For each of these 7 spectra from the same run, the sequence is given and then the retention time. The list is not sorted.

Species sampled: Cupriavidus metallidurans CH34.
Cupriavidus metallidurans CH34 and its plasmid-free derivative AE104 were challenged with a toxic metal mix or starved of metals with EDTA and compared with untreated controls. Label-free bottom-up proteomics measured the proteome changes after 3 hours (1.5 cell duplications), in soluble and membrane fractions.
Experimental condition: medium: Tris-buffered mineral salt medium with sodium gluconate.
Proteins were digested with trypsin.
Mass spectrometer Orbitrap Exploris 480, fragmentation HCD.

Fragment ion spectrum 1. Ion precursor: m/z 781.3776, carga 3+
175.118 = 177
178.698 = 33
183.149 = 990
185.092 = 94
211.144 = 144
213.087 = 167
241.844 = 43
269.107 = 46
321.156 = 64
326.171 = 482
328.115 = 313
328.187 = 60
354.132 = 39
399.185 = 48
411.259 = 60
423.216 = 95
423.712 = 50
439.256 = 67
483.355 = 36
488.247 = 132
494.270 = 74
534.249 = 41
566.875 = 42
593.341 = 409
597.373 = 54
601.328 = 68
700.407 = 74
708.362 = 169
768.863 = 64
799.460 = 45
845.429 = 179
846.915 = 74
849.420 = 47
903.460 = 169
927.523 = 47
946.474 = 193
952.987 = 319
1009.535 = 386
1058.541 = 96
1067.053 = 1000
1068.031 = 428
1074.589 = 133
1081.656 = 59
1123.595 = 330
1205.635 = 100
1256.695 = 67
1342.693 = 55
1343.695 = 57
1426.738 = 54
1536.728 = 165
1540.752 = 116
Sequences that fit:
* DPDVATTNWHMFQVVLPTDR: 0.99
Ion assignments: y1 175.118 | a2 185.092 | b2 213.087 | b3 328.115 | y4 488.247 | y5 601.328 | y6 700.407 | y7 799.460 | y8 927.523 | y9 1074.589 | y10 1205.635 | y11 1342.693 | y11 iso1 1343.695
Eluted at 128.3 min

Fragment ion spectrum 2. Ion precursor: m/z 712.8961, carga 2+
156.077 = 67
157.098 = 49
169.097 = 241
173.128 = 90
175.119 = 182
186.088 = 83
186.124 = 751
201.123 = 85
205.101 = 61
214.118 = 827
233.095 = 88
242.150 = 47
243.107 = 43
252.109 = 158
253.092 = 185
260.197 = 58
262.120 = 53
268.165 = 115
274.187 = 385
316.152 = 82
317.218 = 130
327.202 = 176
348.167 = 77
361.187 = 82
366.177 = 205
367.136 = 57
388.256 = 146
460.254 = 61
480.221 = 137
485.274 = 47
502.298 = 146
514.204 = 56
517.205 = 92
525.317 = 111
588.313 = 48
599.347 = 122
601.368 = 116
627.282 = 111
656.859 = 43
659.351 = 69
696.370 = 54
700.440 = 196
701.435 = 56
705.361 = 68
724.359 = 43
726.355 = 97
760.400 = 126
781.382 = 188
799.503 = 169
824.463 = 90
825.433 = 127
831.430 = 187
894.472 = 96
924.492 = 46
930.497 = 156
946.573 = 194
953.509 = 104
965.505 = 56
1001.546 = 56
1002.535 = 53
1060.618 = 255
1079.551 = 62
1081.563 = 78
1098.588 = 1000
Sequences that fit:
* NVIPAVATAQADVR: 0.99
Ion assignments: PA internal 169.097 | y1 175.119 | a2 186.124 | b2 214.118 | AVA internal 242.150 | PAV internal 268.165 | y2 274.187 | b3 327.202 | y4 460.254 | y5 588.313 | y6 659.351 | y7 760.400 | y8 831.430 | y9 930.497 | y10 1001.546 | y11-NH3 1081.563 | y11 1098.588
Eluted at 70.1 min

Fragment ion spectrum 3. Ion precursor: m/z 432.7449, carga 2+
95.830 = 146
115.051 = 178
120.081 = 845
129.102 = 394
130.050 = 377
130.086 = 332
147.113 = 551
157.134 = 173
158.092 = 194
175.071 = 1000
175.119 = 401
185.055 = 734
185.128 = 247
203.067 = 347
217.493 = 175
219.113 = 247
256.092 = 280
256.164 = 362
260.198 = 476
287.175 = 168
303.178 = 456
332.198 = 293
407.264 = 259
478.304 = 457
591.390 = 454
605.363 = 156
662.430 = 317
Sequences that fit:
* DSALAFLK: 0.99
Ion assignments: F immonium 120.081 | y1-H2O 129.102 | y1-NH3 130.086 | y1 147.113 | AL-CO internal 157.134 | a2 175.071 | b2-H2O 185.055 | AL internal 185.128 | b2 203.067 | AF internal 219.113 | b3-H2O 256.092 | ALA internal 256.164 | y2 260.198 | LAF internal 332.198 | y3 407.264 | y4 478.304 | y5 591.390 | y6 662.430
Eluted at 82.7 min

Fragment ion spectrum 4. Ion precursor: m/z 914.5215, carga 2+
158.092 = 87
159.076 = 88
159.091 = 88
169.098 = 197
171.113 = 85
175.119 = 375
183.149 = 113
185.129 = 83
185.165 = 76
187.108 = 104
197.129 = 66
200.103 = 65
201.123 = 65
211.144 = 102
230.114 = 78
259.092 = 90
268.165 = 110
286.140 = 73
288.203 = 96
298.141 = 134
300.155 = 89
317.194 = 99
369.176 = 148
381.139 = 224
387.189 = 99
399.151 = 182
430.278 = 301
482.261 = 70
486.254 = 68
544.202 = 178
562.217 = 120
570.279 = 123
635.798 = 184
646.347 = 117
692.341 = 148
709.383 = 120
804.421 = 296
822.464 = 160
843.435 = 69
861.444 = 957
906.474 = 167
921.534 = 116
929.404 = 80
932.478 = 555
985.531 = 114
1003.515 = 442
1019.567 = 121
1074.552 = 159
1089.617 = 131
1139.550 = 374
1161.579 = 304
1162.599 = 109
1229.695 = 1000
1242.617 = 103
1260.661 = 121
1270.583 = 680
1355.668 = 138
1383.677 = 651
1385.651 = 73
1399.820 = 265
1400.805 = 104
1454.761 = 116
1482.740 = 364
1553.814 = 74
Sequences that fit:
* VSEIGLPLLQQAYQLR: 0.99
Ion assignments: y1-NH3 158.092 | b2-H2O 169.098 | y1 175.119 | b2 187.108 | GLP internal 268.165 | y2 288.203 | b3-H2O 298.141 | EIG internal 300.155 | SEIG internal 387.189 | b5 486.254 | y7 906.474 | y8 1019.567 | y10 1229.695 | y12 1399.820
Eluted at 138.9 min

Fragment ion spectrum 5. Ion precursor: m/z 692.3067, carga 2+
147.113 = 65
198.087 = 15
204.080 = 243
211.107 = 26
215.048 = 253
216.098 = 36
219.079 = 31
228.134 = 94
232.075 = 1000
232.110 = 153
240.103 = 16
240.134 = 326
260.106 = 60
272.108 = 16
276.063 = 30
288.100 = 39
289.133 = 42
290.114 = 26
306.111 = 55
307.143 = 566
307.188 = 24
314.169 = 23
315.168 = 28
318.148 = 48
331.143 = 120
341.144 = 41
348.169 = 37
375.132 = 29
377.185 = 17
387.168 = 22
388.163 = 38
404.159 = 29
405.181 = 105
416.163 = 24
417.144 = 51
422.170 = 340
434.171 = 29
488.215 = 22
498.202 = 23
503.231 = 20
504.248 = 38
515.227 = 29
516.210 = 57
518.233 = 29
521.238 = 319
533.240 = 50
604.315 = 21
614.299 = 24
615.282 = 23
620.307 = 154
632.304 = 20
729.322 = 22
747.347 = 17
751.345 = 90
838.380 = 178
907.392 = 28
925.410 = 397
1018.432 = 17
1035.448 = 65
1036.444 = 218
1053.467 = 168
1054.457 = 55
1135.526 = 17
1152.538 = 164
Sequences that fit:
* AC[Carbamidomethyl]VQSSMVVDC[Carbamidomethyl]K: 0.99
Ion assignments: y1 147.113 | QS-H2O internal 198.087 | a2 204.080 | QS internal 216.098 | SM internal 219.079 | VQ internal 228.134 | b2 232.075 | C[Carbamidomethyl]V-CO internal 232.110 | C[Carbamidomethyl]V internal 260.106 | DC[Carbamidomethyl] internal 276.063 | SSM-H2O internal 288.100 | y2-H2O 289.133 | y2-NH3 290.114 | SSM internal 306.111 | y2 307.143 | VVD internal 314.169 | VQS internal 315.168 | SMV internal 318.148 | b3 331.143 | VDC[Carbamidomethyl] internal 375.132 | C[Carbamidomethyl]VQ internal 388.163 | y3-H2O 404.159 | SSMV internal 405.181 | y3 422.170 | QSSM internal 434.171 | y4-H2O 503.231 | y9-H2O 2+ 518.233 | y4 521.238 | y5 620.307 | y6 751.345 | y7 838.380 | y8-H2O 907.392 | y8 925.410 | y9-NH3 1036.444 | y9 1053.467 | y10 1152.538
Eluted at 37.0 min

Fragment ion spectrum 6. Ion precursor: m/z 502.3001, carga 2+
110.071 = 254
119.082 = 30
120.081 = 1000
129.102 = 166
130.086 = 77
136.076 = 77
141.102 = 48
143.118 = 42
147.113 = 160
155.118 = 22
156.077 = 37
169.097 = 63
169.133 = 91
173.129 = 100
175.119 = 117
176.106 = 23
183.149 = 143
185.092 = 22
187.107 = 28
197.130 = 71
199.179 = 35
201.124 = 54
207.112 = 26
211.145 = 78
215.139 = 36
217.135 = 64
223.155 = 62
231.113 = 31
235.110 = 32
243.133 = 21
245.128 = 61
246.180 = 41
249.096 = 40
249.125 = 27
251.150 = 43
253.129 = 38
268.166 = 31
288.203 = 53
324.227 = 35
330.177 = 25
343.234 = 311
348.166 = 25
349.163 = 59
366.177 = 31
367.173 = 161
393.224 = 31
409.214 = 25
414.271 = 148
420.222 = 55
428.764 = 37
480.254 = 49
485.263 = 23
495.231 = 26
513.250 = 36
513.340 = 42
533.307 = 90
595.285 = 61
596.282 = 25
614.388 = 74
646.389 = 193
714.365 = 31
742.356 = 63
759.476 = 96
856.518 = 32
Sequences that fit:
* FPIILTSGR: 0.99
Ion assignments: F immonium 120.081 | y1 175.119 | a2 217.135 | b2 245.128 | PII internal 324.227 | y4 420.222 | y8 2+ 428.764 | y5 533.307 | y6 646.389 | y7 759.476 | y8 856.518
Looks chimeric with: TQHINFFTVAPVK/3 at m/z 501.28, with y1 147.113 | y2 246.180 | y3 343.234 | b3 367.173 | y4 414.271 | b4 480.254 | y5 513.340 | y6 614.388
Eluted at 86.2 min

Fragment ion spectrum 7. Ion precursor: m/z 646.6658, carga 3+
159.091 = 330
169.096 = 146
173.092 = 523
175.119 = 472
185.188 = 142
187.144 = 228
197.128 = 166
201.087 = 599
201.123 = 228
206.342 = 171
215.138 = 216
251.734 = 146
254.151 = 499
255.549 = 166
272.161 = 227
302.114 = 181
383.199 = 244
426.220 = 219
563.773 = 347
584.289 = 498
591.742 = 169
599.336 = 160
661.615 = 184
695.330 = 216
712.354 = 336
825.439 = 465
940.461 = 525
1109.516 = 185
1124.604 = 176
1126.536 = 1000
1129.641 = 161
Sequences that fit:
* EALQGTLVWDLQGTHNR: 0.99
Ion assignments: W immonium 159.091 | a2 173.092 | y1 175.119 | TL-CO internal 187.144 | TL-H2O internal 197.128 | b2 201.087 | TL internal 215.138 | GTL-H2O internal 254.151 | GTL internal 272.161 | WD internal 302.114 | y3 426.220 | y9 2+ 563.773 | y5 584.289 | y6-NH3 695.330 | y6 712.354 | y7 825.439 | y8 940.461 | y9-NH3 1109.516 | y9 1126.536
Eluted at 91.8 min